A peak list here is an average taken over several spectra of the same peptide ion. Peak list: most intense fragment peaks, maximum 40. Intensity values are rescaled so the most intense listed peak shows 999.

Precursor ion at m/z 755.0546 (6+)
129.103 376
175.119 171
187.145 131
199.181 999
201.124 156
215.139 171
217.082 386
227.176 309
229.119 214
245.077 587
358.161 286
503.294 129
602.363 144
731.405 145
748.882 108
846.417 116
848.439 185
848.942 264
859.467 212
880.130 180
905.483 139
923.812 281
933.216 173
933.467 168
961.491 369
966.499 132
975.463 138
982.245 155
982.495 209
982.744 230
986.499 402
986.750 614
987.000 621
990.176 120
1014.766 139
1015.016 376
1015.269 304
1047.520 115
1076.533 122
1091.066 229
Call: ILDELTLC(+57.02)RSDLEAQMESLKEELLSLKQNHEQEVNTLR, 0.60
Annotation:
175.119  y1
199.181  a2
227.176  b2
358.161  int. LDE
503.294  y4
602.363  y5
731.405  y6
848.439  y14++
848.942  y14++ isotope
859.467  y7

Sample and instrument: In terms of species, the sample is from Homo sapiens. Fragmentation mode: HCD.